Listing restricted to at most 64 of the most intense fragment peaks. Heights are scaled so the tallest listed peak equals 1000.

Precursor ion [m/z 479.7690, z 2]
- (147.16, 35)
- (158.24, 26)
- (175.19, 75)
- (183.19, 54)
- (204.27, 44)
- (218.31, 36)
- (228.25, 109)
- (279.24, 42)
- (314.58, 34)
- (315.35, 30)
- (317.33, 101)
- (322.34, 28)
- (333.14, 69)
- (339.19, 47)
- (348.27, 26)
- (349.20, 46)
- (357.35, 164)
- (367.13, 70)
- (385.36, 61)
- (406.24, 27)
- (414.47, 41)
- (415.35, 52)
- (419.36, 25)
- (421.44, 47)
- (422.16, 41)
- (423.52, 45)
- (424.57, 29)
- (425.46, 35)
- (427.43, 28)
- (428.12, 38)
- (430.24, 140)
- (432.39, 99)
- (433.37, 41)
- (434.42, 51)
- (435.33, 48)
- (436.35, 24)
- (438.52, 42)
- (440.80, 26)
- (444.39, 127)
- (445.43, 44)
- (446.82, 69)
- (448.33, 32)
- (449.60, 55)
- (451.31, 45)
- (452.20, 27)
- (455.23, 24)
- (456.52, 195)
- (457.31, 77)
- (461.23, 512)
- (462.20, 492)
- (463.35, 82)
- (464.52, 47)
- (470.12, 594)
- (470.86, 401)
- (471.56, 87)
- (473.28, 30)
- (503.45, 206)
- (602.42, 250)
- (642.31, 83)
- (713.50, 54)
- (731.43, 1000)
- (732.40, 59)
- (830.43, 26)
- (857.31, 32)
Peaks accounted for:
| m/z | ion |
|---|---|
| 175.19 | y1 +R |
| 317.33 | y3 +AA |
| 432.39 | y4 +D |
| 503.45 | y5 +A |
| 602.42 | y6 +V |
| 731.43 | y7 +E |
| 430.24 | y8^2 +K |
| 228.25 | b2 +VK |
| 357.35 | b3 +E |
| 456.52 | b4 +V |
| 642.31 | b6 +AD |
| 158.24 | y1-17 |
| 415.35 | y4-17 |
| 470.86 | precursor-18^2 |
| 433.37 | y4 isotope |
| 732.40 | y7 isotope |
Possible sequences: {"VKEVADAAR": "confident, 99%"}
Modifications: none; Mass error: -0.9 ppm; Matched intensity: 45%; Bond coverage: 7 of 8; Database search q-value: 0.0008; Protein's organism: Bacteroides thetaiotaomicron; Measured neutral mass: 957.523 Da

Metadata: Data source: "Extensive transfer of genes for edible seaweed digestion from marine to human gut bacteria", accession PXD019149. Organism: Bacteroides thetaiotaomicron. Bacteroides thetaiotaomicron strain 3731 was grown on seaweed-derived carrageenan or galactose as the sole carbon source, in triplicate. Soluble, secreted and membrane proteomes were enriched and analysed by LC-MS/MS to find proteins used in seaweed polysaccharide degradation. Experimental condition: strain: 3731. Proteins were subjected to digestion with trypsin. The mass spectrometer used was LTQ Orbitrap Classic, with CID as the fragmentation method. Fragment m/z values are accurate only to about 0.5.